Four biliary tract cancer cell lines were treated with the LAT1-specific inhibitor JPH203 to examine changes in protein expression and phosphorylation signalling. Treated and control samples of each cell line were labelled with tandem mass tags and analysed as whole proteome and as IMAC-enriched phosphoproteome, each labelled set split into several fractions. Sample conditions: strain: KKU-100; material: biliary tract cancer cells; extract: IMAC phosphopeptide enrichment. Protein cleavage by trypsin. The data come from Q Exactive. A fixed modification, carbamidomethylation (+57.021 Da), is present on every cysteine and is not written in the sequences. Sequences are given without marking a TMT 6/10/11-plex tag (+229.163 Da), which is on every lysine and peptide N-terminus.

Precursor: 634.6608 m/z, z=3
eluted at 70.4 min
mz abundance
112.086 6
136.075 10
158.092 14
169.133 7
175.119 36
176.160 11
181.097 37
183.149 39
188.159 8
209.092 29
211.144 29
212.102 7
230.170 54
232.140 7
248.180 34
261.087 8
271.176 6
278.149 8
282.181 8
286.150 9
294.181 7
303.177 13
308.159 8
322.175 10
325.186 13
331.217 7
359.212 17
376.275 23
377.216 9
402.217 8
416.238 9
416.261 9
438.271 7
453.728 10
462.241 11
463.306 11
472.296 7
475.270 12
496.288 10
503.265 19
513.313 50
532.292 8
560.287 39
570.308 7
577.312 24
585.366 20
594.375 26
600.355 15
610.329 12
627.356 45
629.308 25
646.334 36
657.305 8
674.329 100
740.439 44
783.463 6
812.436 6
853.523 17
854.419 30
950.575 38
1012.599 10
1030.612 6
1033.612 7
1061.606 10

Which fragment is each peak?
  112.086 R-NH3 immonium
  158.092 y1-NH3
  175.119 y1
  183.149 internal-PL-CO
  211.144 internal-PL
  212.102 internal-NP
  230.170 intact tag
  232.140 y2
  282.181 internal-PLA
  286.150 y3-NH3
  303.177 y3
  325.186 internal-INP
  331.217 a1
  359.212 b1
  416.238 b2
  416.261 y4
  438.271 internal-PLIN
  475.270 a3
  496.288 y5-NH3
  503.265 b3
  513.313 y5
  532.292 a4
  560.287 b4
  610.329 y6-NH3
  627.356 y6
  646.334 a5
  657.305 b5-NH3
  674.329 b5
  740.439 y7
  853.523 y8
  854.419 b7-H3PO4
  950.575 y9
  1033.612 y10-H3PO4

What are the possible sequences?
EGSGNPT[Phospho]PLINPLAGR
Chance of being right: 99%

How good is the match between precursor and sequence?
With a calculated m/z of 634.6610, the error comes to -0.3 ppm.